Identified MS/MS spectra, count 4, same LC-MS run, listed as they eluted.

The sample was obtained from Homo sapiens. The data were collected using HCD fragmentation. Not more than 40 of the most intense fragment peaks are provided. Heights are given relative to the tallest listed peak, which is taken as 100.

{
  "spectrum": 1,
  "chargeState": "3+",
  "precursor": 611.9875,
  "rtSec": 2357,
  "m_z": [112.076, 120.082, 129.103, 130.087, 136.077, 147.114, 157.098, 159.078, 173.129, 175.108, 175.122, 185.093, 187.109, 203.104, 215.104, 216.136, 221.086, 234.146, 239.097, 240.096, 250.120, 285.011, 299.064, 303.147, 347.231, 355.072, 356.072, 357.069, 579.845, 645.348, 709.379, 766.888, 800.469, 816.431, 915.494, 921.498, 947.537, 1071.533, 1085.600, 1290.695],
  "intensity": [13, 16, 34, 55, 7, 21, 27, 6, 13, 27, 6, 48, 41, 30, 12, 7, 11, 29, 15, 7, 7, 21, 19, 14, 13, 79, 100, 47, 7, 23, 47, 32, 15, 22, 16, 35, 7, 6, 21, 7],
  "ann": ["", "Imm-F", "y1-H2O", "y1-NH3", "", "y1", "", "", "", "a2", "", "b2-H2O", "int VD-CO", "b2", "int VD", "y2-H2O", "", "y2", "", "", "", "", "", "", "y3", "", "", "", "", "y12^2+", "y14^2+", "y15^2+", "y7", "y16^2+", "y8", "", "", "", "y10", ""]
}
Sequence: TTVDGAGFGIDRPAELSK
Certainty: almost certain

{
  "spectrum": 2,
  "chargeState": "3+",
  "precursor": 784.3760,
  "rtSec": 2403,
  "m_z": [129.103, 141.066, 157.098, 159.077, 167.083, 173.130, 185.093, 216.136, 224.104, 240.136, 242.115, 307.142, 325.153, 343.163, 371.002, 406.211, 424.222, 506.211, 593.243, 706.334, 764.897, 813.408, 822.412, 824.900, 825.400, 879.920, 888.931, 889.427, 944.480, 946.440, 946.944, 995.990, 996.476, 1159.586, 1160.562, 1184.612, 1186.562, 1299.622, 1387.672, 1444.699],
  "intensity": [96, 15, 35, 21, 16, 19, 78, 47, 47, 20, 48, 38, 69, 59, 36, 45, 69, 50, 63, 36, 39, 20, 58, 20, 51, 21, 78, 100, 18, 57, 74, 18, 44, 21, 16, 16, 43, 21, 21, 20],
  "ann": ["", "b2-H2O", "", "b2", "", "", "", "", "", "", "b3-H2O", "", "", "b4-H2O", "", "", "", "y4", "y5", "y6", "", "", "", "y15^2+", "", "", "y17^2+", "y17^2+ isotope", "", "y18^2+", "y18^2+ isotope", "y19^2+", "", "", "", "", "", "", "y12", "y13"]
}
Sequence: GTTTVDGAGFGIDRPAELSKEDD
Certainty: highly likely

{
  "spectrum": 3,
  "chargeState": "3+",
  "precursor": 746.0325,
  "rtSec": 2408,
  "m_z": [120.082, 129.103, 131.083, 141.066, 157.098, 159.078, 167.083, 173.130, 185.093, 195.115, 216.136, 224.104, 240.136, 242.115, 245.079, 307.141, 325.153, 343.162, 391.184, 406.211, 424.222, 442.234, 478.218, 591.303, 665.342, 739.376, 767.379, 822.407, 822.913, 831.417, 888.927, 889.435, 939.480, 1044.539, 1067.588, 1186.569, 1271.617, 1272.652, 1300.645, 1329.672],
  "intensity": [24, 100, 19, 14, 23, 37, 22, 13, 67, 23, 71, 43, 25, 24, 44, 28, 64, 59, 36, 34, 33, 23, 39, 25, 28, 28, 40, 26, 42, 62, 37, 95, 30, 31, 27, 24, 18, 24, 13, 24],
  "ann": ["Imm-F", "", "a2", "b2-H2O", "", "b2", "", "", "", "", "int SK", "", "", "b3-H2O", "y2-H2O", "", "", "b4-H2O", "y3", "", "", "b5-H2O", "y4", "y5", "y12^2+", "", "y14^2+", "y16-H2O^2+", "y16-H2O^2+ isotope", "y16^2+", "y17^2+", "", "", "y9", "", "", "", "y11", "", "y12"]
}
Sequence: GTTTVDGAGFGIDRPAELSKED
Certainty: highly likely

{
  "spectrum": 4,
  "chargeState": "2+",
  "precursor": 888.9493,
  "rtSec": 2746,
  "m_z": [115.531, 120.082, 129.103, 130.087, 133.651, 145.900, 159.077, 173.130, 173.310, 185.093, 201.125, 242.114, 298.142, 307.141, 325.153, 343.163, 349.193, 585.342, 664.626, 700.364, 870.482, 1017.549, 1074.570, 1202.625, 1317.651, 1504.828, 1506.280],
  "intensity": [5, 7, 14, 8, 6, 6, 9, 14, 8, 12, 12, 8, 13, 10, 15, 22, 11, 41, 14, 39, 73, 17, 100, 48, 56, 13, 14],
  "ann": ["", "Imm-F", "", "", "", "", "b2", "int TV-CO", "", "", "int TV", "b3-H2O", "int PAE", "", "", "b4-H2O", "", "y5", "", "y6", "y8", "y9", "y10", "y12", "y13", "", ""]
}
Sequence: GTTTVDGAGFGIDRPAEL
Certainty: highly likely